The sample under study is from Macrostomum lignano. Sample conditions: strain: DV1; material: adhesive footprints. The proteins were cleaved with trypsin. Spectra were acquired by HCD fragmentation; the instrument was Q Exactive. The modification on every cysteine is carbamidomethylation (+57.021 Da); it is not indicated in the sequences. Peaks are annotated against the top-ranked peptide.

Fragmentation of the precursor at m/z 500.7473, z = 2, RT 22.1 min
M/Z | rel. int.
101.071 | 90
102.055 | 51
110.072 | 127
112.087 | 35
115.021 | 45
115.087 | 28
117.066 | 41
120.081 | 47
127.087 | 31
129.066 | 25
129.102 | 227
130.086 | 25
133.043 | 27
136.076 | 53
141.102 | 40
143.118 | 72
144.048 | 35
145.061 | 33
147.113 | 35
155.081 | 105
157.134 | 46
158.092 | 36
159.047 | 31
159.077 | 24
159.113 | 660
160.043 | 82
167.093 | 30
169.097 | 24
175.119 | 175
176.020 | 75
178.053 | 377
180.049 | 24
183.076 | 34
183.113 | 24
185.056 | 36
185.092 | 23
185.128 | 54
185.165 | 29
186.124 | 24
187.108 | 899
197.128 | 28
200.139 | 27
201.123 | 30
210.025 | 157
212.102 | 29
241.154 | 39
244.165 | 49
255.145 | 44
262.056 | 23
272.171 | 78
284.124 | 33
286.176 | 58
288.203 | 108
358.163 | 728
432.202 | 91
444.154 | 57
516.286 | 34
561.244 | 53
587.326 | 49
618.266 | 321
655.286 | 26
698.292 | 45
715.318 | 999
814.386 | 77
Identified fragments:
* 715.318 = y6
* 187.108 = b2
* 358.163 = y6(2+)
* 159.113 = a2
* 618.266 = y5
* 175.119 = y1
* 155.081 = int(PG)
* 432.202 = y3
* 272.171 = y2
* 814.386 = y7
* 286.176 = b3
* 444.154 = int(PGEC)
* 561.244 = y4
* 102.055 = immonium E
* 698.292 = y6-NH3
* 255.145 = y2-NH3
* 158.092 = y1-NH3
* 112.087 = immonium R-NH3
* 284.124 = int(PGE)
* 127.087 = int(PG-CO)
* 197.128 = int(VP)
* 133.043 = immonium C(cam)
* 169.097 = b2-H2O
Proposed sequence: SVVPGECPR [99%]
PTMs: only the fixed ones
Elemental formula: C41H69N13O14S
Theoretical neutral mass: 999.4808 Da
Precursor mass error: -0.7 ppm
Matched intensity: 66%
Backbone bonds with an ion: 7 of 8
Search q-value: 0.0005
From protein: Kazal-like domain-containing protein (BOX15_Mlig009648g1, A0A267EZ13)
Protein positions: 547-555
Taxon: Macrostomum lignano
Observed mass: 999.480 Da